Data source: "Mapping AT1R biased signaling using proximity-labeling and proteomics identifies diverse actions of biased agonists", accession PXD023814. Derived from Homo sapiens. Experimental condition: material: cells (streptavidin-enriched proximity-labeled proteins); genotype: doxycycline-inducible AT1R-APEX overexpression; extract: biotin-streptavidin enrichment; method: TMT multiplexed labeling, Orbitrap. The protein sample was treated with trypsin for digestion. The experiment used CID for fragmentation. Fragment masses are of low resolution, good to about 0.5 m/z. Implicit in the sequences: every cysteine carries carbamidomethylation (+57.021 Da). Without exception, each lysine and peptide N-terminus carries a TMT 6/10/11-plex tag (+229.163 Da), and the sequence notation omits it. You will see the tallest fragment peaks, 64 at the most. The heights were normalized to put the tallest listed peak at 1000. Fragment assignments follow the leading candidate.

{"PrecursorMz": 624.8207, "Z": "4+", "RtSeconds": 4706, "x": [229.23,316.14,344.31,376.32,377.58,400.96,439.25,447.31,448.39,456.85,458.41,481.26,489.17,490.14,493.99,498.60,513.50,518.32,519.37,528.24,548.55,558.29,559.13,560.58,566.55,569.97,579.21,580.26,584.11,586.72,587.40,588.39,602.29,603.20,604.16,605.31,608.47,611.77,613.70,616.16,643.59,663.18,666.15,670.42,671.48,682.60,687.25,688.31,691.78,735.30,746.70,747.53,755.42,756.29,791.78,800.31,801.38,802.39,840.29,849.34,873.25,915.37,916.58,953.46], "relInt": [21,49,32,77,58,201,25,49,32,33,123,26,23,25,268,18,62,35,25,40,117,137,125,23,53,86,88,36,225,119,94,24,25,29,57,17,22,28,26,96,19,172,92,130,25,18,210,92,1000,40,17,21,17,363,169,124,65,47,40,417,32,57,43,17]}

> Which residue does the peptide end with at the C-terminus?
That is arginine (R).

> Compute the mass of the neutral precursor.
(m/z − 1.00728) × 4 = 2495.254 Da.

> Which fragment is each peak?
b7^2: 458.41
y9^2: 548.55
b9^2: 558.29
y10^2: 584.11
b10^2: 586.72
b4: 616.16
y12^2: 663.18
y19^3 or b12^2: 666.15
b5: 687.25
b5 M+1: 688.31
y13^2: 691.78
y14^2: 756.29
y15^2: 791.78
b6: 800.31
b6 M+1: 801.38
y16^2: 849.34
b7: 915.37

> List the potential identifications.
EAADAIDAEGASAPLMELLHSR, probability 99%

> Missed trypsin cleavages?
None present.

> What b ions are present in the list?
b4, b5, b6, b7, b9 and b10.

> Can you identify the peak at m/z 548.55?
You are looking at y9^2 at m/z 548.55, which corresponds to the last 9 residues (PLMELLHSR), charge 2+.

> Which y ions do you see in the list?
y9, y10, y12, y13, y14, y15 and y16.